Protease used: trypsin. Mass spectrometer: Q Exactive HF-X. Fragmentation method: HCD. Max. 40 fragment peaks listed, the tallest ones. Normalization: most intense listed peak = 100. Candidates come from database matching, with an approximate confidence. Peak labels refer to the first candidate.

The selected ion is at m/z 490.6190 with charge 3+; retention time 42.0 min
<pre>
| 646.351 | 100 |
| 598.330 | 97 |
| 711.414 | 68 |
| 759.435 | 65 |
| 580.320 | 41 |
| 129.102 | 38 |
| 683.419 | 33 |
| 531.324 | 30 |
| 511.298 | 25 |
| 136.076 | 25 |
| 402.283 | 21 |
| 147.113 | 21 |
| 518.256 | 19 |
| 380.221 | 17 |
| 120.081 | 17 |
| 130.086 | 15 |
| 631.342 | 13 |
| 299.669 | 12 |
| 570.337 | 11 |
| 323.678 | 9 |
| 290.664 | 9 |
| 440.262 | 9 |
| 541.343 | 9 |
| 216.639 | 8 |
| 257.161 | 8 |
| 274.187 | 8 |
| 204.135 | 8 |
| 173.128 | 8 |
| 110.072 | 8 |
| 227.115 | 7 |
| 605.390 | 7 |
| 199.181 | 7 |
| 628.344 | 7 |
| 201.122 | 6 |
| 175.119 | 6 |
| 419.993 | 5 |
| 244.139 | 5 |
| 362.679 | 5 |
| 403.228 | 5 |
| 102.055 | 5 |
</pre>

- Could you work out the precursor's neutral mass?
  Using (m/z − 1.00728) × 3, the mass is 1468.835 Da.

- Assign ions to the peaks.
  - y1, 147.11
- y3, 402.28
- y4, 531.32
- y5, 646.35
- y5(2+), 323.68
- y6, 759.44
- y6(2+), 380.22
- b2, 244.14
- b4, 440.26
- b5, 511.30
- b6, 598.33
- b6(2+), 299.67
- b7, 711.41
- y1-H2O, 129.10
- y1-NH3, 130.09
- y4-H2O(2+), 257.16
- y5-H2O, 628.34
- b2-NH3, 227.12
- b6-H2O, 580.32
- b6-H2O(2+), 290.66
- a6, 570.34
- a7, 683.42
- SI-CO internal, 173.13
- SI internal, 201.12
- imm(E), 102.06

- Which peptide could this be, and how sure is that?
  1. SRPVASILDEVRK (almost certain, 99%)

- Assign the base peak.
  That's y5 at m/z 646.351, in other words the last 5 residues (DEVRK), charge 1+.

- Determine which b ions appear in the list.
  b2, b4, b5, b6 and b7.